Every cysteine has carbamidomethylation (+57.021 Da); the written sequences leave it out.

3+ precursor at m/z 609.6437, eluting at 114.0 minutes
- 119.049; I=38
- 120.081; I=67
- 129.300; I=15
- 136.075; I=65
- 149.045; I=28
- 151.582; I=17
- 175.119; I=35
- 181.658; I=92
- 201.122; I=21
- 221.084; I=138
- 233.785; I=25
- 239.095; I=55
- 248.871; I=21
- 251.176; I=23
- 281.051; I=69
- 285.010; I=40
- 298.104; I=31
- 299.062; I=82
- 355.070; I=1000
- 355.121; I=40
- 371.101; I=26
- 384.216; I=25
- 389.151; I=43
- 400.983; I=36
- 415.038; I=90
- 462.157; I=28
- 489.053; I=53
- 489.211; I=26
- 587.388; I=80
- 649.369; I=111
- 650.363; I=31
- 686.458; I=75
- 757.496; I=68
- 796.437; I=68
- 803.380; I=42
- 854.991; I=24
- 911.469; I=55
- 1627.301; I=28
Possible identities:
#1 CVEVPFAIDFPLTYR, probability 90%
Mods: only the fixed ones
Calculated monoisotopic mass: 1825.9073 Da
Mass error: +1.1 ppm
Intensity explained: 17%
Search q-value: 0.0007
From protein: Salicylate synthase (mbtI, P9WFX1)
Neutral mass: 1825.909 Da
Stretches of unproven order: C1-E3, V4-A7, P11-Y14
Ion assignments: [(120.081, "imm(F)"), (136.075, "imm(Y)"), (175.119, "y1"), (389.151, "b3"), (649.369, "y5"), (796.437, "y6"), (803.380, "b7"), (911.469, "y7")]

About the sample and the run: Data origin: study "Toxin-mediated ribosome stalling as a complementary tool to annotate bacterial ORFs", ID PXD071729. Organism: Mycobacterium tuberculosis H37Rv. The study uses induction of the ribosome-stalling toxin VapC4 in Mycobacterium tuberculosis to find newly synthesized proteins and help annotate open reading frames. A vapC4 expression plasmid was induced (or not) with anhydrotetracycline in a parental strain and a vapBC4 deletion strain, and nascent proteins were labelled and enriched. Proteins were proteolysed with trypsin. MS used: Orbitrap Eclipse.